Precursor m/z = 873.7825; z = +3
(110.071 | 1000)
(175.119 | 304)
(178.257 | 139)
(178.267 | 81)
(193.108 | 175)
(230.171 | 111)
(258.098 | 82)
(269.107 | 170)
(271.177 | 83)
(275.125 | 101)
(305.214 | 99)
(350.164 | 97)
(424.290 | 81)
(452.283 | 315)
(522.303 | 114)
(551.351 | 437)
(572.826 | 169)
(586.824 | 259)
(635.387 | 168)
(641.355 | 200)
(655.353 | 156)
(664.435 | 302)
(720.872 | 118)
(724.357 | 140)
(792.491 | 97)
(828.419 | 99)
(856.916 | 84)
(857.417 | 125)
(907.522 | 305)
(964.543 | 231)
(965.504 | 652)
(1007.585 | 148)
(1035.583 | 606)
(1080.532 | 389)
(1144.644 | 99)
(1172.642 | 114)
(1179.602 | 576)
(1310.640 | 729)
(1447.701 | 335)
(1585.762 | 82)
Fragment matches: 175.119 y1, 522.303 y4, 635.387 y5, 965.504 y8, 1080.532 y9, 1179.602 y10, 1310.640 y11, 1447.701 y12, 724.357 y12++, 856.916 y15++, 452.283 b1, 551.351 b2, 664.435 b3, 792.491 b4, 907.522 b5, 964.543 b6, 1035.583 b7, 1172.642 b8, 586.824 b8++, 655.353 b9++, 720.872 b10++, 271.177 y2-NH3, 424.290 a1, 1007.585 a7, 1144.644 a8, 269.107 internal HM, 275.125 internal HH, 110.071 Imm-H, 305.214 cleaved tag, 857.417 y15++ M+1
Proposed peptide: (+304.21)-FVLQDGAHHMVDSNEISFIR
Chance of being right: 99%
Other possibilities: none
Monoisotopic mass: 2618.3236 Da; Error: +0.8 ppm; Order taken from the database: S13-E15, S17-I19

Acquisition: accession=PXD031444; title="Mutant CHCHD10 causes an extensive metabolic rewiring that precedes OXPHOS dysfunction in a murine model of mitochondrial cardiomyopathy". Organism: Mus musculus. The sample: material: heart. Proteins were proteolysed with trypsin. Instrument: Orbitrap Fusion Lumos; fragmentation: HCD.